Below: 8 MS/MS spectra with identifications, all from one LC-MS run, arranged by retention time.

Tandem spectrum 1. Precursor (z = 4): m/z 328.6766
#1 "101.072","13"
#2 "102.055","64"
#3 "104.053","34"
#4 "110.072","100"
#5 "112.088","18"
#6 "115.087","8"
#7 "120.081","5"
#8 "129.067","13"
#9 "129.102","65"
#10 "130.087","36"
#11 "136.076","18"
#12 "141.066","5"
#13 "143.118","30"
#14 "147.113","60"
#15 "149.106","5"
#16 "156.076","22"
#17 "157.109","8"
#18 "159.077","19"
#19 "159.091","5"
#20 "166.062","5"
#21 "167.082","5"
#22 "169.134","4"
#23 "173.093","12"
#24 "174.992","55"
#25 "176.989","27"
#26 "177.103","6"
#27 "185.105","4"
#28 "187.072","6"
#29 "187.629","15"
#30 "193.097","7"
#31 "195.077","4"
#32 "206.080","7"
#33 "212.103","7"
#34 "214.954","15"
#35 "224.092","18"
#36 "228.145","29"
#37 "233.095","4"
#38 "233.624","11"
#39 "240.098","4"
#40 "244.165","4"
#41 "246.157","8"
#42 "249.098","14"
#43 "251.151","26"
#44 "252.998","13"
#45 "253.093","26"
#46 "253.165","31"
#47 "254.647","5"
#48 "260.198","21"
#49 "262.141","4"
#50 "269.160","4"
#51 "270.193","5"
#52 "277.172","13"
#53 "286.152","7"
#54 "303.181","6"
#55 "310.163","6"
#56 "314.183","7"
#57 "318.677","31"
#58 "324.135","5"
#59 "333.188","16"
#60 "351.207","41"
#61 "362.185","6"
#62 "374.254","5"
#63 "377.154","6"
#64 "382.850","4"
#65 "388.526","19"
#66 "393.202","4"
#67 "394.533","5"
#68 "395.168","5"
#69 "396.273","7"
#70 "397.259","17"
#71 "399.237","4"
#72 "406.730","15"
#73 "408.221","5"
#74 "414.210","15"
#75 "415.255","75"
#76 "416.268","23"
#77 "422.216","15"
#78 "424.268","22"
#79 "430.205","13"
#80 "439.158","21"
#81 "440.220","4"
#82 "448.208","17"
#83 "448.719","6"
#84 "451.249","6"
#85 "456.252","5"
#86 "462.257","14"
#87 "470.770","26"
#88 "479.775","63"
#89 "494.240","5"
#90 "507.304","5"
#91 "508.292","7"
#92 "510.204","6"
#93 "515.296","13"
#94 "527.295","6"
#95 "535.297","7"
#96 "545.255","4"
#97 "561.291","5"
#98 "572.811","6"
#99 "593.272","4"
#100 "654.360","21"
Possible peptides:
  LREQMEQHLK [high, 99%]
Chemical formula: C55H94N18O17S
Intensity explained: 36%
Backbone bonds with an ion: 7 of 9
Observed mass: 1310.677 Da
Residues the ladder does not order: L1-R2, E6-Q7
Matched peaks: 101.072 = imm(Q), 102.055 = imm(E), 104.053 = imm(M), 110.072 = imm(H), 112.088 = imm(R-NH3), 129.102 = y(1)-H2O, 130.087 = y(1)-NH3, 147.113 = y(1), 253.165 = b(2)-NH3, 254.647 = y(4)-NH3(2+), 260.198 = y(2), 270.193 = b(2), 318.677 = y(5)-H2O(2+), 393.202 = y(6)(2+), 395.168 = int(EQH), 397.259 = y(3), 399.237 = b(3), 414.210 = int(REQ), 448.719 = y(7)-NH3(2+), 507.304 = y(4)-H2O, 508.292 = y(4)-NH3, 527.295 = b(4), 545.255 = int(REQM), 654.360 = y(5)

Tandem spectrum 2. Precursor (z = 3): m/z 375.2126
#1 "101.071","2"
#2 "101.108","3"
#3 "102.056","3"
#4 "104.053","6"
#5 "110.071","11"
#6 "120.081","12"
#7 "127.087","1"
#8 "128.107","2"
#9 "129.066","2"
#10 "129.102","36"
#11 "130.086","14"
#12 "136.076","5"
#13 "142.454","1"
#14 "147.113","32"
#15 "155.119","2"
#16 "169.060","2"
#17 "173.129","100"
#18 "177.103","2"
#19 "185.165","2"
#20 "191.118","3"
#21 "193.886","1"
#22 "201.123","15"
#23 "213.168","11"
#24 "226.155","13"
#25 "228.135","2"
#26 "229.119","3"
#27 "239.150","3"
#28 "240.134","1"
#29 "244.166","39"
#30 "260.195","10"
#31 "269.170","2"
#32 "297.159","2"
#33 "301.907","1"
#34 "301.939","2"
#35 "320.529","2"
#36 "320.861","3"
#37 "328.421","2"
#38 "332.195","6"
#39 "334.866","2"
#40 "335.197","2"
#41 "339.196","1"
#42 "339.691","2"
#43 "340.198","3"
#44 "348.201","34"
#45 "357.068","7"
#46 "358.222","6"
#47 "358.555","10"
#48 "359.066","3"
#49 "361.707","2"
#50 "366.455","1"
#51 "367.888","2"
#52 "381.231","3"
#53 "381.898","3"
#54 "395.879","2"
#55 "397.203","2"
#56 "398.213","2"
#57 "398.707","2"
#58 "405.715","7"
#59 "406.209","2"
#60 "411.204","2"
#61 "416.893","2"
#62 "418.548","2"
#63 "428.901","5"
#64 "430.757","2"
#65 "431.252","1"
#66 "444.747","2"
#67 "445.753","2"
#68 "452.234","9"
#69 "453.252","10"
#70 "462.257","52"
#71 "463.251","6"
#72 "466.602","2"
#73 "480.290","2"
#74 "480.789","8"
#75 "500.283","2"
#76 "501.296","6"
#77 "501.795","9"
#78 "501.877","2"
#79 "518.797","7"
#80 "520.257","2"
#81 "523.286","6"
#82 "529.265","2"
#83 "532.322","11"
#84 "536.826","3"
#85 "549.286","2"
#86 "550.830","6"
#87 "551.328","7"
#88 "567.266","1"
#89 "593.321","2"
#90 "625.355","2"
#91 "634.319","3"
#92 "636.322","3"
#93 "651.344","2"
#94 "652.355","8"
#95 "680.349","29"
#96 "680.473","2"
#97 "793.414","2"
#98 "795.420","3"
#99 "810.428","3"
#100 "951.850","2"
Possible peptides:
  SLLDGRTHPK [high, 99%]
Chemical formula: C48H82N16O15
Intensity explained: 57%
Backbone bonds with an ion: 7 of 9
Observed mass: 1122.616 Da
Residues the ladder does not order: G5-T7
Matched peaks: 101.108 = imm(K), 110.071 = imm(H), 129.102 = y(1)-H2O, 130.086 = y(1)-NH3, 147.113 = y(1), 173.129 = a(2), 191.118 = y(3)(2+), 201.123 = b(2), 226.155 = y(2)-H2O, 229.119 = int(LD), 244.166 = y(2), 339.196 = y(6)-H2O(2+), 339.691 = y(6)-NH3(2+), 348.201 = y(6)(2+), 397.203 = y(7)-NH3(2+), 405.715 = y(7)(2+), 452.234 = int(GRTH), 453.252 = y(8)-H2O(2+), 462.257 = y(8)(2+), 518.797 = y(9)(2+), 810.428 = y(7)

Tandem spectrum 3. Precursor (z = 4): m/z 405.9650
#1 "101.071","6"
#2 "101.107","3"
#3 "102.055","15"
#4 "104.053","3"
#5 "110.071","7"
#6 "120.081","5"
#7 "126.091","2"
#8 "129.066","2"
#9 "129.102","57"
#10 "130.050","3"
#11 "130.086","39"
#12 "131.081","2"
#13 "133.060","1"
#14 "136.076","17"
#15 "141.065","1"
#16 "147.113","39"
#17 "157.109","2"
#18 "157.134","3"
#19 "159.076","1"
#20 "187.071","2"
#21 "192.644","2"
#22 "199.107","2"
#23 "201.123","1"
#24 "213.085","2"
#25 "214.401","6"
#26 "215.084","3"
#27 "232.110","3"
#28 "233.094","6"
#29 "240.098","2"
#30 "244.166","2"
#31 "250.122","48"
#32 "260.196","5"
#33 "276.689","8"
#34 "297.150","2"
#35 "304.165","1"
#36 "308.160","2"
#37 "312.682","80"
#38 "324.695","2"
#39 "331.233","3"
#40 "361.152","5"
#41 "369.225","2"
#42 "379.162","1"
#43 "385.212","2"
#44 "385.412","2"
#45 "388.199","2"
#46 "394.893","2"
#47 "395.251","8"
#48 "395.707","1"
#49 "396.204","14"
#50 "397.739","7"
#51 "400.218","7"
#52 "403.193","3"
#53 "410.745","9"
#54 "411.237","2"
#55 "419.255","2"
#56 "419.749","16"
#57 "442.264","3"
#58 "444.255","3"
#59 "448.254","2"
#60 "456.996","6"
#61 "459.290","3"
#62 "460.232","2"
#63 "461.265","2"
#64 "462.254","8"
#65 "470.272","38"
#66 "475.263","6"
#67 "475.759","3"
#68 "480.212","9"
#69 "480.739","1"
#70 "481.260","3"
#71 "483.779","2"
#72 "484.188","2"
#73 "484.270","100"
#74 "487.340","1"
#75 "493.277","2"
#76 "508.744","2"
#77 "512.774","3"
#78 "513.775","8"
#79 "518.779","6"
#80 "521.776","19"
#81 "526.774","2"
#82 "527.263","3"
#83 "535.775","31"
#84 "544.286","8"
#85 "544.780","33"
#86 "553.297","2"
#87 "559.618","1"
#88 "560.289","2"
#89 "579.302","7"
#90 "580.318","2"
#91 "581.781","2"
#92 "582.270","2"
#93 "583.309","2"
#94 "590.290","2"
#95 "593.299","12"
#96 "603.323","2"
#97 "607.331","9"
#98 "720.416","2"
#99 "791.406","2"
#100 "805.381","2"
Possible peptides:
  KRDIYDQGGEQAIK [fairly high, 90%]
Chemical formula: C69H113N21O24
Intensity explained: 25%
Backbone bonds with an ion: 6 of 13
Observed mass: 1619.831 Da
Residues the ladder does not order: K1-D6, G8-E10
Matched peaks: 101.071 = imm(Q), 101.107 = a(1), 102.055 = imm(E), 129.102 = y(1)-H2O, 130.086 = y(1)-NH3, 136.076 = imm(Y), 147.113 = y(1), 260.196 = y(2), 331.233 = y(3), 396.204 = b(6)(2+), 442.264 = y(4)-NH3, 459.290 = y(4), 460.232 = b(7)(2+), 508.744 = b(9)-NH3(2+), 581.781 = b(10)(2+), 791.406 = b(6)

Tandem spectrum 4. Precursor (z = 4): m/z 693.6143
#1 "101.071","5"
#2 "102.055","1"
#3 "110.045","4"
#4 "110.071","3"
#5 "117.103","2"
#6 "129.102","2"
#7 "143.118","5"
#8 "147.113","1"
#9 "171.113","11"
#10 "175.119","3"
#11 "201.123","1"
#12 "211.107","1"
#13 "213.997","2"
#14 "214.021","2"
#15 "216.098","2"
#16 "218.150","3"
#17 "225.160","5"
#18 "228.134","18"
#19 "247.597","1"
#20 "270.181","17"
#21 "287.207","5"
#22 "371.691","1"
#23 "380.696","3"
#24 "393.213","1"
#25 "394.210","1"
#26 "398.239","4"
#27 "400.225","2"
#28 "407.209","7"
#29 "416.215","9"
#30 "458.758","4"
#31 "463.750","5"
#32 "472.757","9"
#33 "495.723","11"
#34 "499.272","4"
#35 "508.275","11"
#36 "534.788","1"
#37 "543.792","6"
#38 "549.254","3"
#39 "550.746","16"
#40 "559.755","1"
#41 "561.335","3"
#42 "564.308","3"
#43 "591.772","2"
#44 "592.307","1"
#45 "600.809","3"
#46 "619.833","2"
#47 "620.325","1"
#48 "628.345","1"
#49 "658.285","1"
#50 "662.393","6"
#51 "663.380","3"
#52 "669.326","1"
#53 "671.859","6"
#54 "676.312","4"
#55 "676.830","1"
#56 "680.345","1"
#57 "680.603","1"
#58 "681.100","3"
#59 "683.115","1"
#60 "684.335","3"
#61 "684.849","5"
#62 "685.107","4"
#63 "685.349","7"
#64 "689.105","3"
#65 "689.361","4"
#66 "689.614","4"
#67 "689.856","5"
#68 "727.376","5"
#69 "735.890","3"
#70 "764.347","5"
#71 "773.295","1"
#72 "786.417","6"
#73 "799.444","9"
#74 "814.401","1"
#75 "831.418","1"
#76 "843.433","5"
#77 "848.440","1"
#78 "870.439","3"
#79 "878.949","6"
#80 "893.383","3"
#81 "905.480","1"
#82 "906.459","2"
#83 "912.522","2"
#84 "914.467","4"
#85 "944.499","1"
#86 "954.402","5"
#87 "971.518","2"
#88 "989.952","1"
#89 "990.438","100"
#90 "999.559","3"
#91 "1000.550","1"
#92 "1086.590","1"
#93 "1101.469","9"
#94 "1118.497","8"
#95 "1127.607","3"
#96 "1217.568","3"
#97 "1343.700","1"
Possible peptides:
  EVHRHTALAANTQSQQSIHTTTLAR [high, 99%]
Chemical formula: C115H191N41O39
Intensity explained: 35%
Backbone bonds with an ion: 17 of 24
Observed mass: 2770.428 Da
Residues the ladder does not order: E1-V2, H3-T6, T21-A24
Matched peaks: 101.071 = imm(Q), 102.055 = a(1), 110.071 = imm(H), 175.119 = y(1), 201.123 = a(2), 211.107 = b(2)-H2O, 371.691 = b(6)-H2O(2+), 380.696 = b(6)(2+), 400.225 = y(7)(2+), 407.209 = b(7)-H2O(2+), 416.215 = b(7)(2+), 463.750 = b(8)-H2O(2+), 472.757 = b(8)(2+), 499.272 = b(9)-H2O(2+), 508.275 = b(9)(2+), 534.788 = b(10)-H2O(2+), 543.792 = b(10)(2+), 561.335 = y(5), 564.308 = y(10)(2+), 592.307 = b(11)-NH3(2+), 600.809 = b(11)(2+), 619.833 = y(11)-NH3(2+), 628.345 = y(11)(2+), 662.393 = y(6), 671.859 = y(12)(2+), 689.105 = precursor-H2O(4+), 689.361 = precursor-NH3(4+), 689.614 = precursor-NH3(4+) iso1, 727.376 = y(13)-NH3(2+), 735.890 = y(13)(2+), 786.417 = y(14)(2+), 799.444 = y(7), 814.401 = b(7)-NH3, 831.418 = b(7), 843.433 = y(15)(2+), 848.440 = y(23)(3+), 870.439 = y(16)-NH3(2+), 878.949 = y(16)(2+), 905.480 = y(17)-H2O(2+), 912.522 = y(8), 914.467 = y(17)(2+), 944.499 = b(8), 999.559 = y(9), 1086.590 = b(10), 1127.607 = y(10)
Likely co-fragmented peptide: GLVQPESQSEDAK [z=2] - 147.113 = y(1), 171.113 = b(2), 218.150 = y(2), 270.181 = b(3), 398.239 = b(4), 549.254 = y(5), 764.347 = y(7), 893.383 = y(8), 990.438 = y(9), 1118.497 = y(10), 1217.568 = y(11)

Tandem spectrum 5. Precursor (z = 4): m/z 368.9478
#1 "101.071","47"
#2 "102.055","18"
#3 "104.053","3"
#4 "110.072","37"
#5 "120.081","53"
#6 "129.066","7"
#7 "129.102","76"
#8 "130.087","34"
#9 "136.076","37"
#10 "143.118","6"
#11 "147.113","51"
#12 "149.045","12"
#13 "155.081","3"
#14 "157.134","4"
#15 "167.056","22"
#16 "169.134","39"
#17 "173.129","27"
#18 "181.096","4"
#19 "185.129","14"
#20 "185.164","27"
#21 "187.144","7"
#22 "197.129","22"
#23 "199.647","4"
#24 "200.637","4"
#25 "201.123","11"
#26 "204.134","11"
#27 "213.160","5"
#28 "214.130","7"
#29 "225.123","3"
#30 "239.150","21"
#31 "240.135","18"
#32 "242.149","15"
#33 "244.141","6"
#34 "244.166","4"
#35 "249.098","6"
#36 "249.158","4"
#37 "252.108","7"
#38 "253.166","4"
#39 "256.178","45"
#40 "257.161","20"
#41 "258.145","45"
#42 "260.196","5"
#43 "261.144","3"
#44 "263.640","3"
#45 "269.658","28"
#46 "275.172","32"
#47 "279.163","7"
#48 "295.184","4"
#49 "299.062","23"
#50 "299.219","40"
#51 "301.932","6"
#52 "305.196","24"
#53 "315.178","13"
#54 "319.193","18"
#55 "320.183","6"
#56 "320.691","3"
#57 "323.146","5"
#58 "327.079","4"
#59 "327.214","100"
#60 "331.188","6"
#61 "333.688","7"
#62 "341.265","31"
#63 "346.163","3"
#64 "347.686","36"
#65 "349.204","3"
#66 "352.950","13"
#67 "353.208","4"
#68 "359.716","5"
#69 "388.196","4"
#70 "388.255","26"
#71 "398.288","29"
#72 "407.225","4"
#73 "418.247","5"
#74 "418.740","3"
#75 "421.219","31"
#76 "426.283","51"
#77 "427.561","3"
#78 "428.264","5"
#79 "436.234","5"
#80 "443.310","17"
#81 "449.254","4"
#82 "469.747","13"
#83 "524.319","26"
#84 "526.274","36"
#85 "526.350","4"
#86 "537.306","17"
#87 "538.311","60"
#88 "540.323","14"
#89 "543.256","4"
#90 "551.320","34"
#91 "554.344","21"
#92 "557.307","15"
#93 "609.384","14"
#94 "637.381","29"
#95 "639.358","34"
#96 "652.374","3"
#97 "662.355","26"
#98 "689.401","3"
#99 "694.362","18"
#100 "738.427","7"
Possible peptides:
  SRALEHFPM(+15.99)LQK [high, 99%]
Chemical formula: C65H105N19O18S
Intensity explained: 33%
Backbone bonds with an ion: 10 of 11
Observed mass: 1471.762 Da
Residues the ladder does not order: S1-R2
Matched peaks: 101.071 = imm(Q), 102.055 = imm(E), 104.053 = imm(M), 110.072 = imm(H), 120.081 = imm(F), 129.102 = y(1)-H2O, 130.087 = y(1)-NH3, 147.113 = y(1), 244.141 = b(2), 257.161 = y(2)-H2O, 258.145 = y(2)-NH3, 275.172 = y(2), 315.178 = b(3), 347.686 = b(6)(2+), 352.950 = precursor-CH4SO(4+), 388.255 = y(3), 421.219 = b(7)(2+), 428.264 = b(4), 469.747 = b(8)(2+), 557.307 = b(5), 694.362 = b(6)

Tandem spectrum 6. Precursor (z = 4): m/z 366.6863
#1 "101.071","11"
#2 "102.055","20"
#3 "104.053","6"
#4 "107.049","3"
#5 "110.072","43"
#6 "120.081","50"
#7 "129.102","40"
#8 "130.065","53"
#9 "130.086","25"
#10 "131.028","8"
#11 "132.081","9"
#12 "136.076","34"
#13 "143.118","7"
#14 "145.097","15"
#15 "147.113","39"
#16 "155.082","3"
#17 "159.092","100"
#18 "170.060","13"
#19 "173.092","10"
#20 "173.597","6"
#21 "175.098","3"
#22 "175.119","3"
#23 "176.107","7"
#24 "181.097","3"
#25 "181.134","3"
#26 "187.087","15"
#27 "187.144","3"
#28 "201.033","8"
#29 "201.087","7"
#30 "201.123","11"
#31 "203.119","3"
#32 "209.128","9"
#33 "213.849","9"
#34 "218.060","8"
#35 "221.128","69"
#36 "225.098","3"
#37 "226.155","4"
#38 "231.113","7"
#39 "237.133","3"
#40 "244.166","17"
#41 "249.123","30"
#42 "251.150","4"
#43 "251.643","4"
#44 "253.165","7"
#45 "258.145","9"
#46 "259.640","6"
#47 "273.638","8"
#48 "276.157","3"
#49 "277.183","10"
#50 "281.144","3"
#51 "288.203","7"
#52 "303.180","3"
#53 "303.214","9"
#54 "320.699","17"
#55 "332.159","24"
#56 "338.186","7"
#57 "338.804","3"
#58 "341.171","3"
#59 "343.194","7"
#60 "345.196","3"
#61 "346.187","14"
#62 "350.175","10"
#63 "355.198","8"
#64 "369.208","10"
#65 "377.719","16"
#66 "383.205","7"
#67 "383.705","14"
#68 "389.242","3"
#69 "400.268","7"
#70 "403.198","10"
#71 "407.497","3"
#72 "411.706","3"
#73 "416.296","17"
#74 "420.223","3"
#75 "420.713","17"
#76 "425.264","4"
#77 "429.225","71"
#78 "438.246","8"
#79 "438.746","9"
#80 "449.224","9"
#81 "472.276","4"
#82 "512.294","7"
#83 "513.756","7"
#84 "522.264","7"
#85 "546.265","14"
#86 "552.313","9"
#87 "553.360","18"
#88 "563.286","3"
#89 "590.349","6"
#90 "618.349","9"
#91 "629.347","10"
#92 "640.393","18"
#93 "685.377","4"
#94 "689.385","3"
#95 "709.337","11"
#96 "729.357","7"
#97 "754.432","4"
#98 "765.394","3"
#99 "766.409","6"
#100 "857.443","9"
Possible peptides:
  TFTAWCNSHLRK [high, 99%]
Chemical formula: C65H98N20O17S
Intensity explained: 58%
Backbone bonds with an ion: 10 of 11
Observed mass: 1462.716 Da
Residues the ladder does not order: T1-F2
Matched peaks: 110.072 = imm(H), 120.081 = imm(F), 129.102 = y(1)-H2O, 130.086 = y(1)-NH3, 145.097 = int(TA-CO), 147.113 = y(1), 155.082 = int(TA-H2O), 159.092 = imm(W), 173.092 = int(TA), 218.060 = int(CN), 221.128 = a(2), 225.098 = int(SH), 231.113 = b(2)-H2O, 249.123 = b(2), 251.150 = int(HL), 277.183 = y(4)(2+), 303.214 = y(2), 320.699 = y(5)(2+), 332.159 = b(3)-H2O, 338.186 = int(SHL), 350.175 = b(3), 369.208 = y(6)-NH3(2+), 377.719 = y(6)(2+), 403.198 = b(4)-H2O, 416.296 = y(3), 420.223 = y(7)-H2O(2+), 420.713 = y(7)-NH3(2+), 429.225 = y(7)(2+), 513.756 = y(8)-NH3(2+), 522.264 = y(8)(2+), 553.360 = y(4), 640.393 = y(5), 754.432 = y(6), 857.443 = y(7)

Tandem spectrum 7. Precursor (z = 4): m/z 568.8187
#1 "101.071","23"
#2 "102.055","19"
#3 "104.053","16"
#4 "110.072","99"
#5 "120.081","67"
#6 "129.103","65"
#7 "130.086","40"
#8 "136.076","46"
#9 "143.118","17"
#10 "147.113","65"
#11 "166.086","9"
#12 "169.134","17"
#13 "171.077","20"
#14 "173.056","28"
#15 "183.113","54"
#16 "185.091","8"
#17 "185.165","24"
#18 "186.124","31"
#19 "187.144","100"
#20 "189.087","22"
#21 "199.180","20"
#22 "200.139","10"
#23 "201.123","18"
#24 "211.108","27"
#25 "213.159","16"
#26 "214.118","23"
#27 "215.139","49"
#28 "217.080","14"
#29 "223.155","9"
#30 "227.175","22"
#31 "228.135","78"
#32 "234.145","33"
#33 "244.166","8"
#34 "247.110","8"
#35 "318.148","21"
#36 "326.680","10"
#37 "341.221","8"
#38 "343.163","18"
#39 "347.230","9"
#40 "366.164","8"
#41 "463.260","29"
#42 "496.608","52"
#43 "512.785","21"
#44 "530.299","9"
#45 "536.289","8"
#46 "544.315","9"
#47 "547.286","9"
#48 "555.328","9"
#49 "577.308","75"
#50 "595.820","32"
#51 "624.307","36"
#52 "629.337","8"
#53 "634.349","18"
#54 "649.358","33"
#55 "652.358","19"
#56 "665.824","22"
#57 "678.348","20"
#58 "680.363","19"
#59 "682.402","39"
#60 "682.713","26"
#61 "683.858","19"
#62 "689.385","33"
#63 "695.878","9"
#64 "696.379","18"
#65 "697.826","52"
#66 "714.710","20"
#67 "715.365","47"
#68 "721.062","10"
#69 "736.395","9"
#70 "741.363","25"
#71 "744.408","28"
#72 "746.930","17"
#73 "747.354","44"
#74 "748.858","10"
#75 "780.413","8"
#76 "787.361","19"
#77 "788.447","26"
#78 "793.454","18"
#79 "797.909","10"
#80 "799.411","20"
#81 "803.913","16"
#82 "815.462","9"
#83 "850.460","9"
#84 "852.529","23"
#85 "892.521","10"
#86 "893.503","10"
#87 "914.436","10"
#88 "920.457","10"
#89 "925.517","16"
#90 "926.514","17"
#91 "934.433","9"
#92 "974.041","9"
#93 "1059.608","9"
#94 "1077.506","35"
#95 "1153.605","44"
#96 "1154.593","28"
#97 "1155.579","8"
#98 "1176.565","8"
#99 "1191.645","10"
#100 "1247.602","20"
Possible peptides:
  LNVSTQHILIPMHVNVELSK [high, 99%]
Chemical formula: C101H170N28O29S
Intensity explained: 33%
Backbone bonds with an ion: 11 of 19
Observed mass: 2271.246 Da
Residues the ladder does not order: L1-N2, S4-Q6, P11-M12, N15-E17
Matched peaks: 101.071 = imm(Q), 102.055 = imm(E), 104.053 = imm(M), 110.072 = imm(H), 129.103 = y(1)-H2O, 130.086 = y(1)-NH3, 147.113 = y(1), 200.139 = a(2), 211.108 = b(2)-NH3, 228.135 = b(2), 234.145 = y(2), 343.163 = int(NVE), 347.230 = y(3), 463.260 = y(8)(2+), 577.308 = y(10)(2+), 649.358 = y(17)(3+), 689.385 = y(6), 746.930 = y(13)(2+), 788.447 = y(7), 815.462 = y(14)(2+), 925.517 = y(8), 926.514 = y(8) iso1, 1153.605 = y(10)

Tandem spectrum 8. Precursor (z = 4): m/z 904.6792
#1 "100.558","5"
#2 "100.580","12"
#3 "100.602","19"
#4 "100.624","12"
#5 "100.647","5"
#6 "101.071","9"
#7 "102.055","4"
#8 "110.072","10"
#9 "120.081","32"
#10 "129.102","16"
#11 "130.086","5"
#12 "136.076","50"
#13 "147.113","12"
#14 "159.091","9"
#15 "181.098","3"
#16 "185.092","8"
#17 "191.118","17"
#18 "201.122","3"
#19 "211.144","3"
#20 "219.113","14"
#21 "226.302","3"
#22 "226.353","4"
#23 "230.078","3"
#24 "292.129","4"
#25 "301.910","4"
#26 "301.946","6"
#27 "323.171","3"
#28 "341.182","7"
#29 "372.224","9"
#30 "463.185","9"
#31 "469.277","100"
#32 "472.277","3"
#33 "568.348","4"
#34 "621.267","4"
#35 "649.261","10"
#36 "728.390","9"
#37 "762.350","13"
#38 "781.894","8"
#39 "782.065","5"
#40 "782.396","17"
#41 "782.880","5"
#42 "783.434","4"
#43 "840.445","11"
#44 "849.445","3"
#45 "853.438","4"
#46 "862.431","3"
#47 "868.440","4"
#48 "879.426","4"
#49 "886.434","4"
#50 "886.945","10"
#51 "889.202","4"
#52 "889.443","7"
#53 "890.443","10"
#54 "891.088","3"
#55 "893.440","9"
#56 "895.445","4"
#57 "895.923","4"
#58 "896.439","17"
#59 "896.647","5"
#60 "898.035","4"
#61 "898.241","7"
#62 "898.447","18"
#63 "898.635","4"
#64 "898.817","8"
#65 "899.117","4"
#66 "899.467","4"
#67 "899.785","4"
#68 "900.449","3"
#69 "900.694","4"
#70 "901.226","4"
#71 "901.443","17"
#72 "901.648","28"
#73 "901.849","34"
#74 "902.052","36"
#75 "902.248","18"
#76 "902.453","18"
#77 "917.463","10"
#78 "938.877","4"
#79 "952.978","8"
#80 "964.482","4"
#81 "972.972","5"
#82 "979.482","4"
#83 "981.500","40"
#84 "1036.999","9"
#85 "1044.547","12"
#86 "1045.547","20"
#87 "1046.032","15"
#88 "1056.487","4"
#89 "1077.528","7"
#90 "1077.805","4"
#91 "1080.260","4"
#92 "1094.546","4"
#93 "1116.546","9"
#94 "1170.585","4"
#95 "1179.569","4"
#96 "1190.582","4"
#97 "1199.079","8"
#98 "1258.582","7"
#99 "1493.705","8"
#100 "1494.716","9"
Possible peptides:
  AFEDWLNDDLGSYQGAQENRYVGFGNTVPPQK [high, 99%]
Chemical formula: C161H231N43O53
Intensity explained: 43%
Backbone bonds with an ion: 17 of 31
Observed mass: 3614.688 Da
Residues the ladder does not order: A1-F2, E3-D4, N7-L10, S12-Q14, E18-V22, G23-F24, N26-T27, P30-Q31
Matched peaks: 101.071 = imm(Q), 102.055 = imm(E), 120.081 = imm(F), 129.102 = y(1)-H2O, 130.086 = y(1)-NH3, 136.076 = imm(Y), 147.113 = y(1), 159.091 = imm(W), 191.118 = a(2), 219.113 = b(2), 323.171 = int(PPQ), 372.224 = y(3), 463.185 = b(4), 469.277 = y(4), 568.348 = y(5), 621.267 = a(5), 649.261 = b(5), 762.350 = b(6), 783.434 = y(7), 840.445 = y(8), 853.438 = y(15)(2+), 917.463 = y(16)(2+), 952.978 = y(17)(2+), 972.972 = y(18)-NH3(2+), 981.500 = y(18)(2+), 1036.999 = y(19)-NH3(2+), 1044.547 = y(10), 1170.585 = y(21)(2+), 1190.582 = y(22)-NH3(2+), 1199.079 = y(22)(2+)

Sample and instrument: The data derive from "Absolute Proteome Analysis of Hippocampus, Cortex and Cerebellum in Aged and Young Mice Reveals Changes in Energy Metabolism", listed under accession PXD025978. Material from Mus musculus was analysed. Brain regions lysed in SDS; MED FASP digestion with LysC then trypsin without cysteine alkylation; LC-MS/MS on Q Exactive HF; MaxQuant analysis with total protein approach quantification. Sample details: strain: C57BL/10J; extract: SDS lysate, MED FASP LysC and trypsin digest. The protease used was trypsin. Recorded with HCD fragmentation (instrument: Q Exactive HF).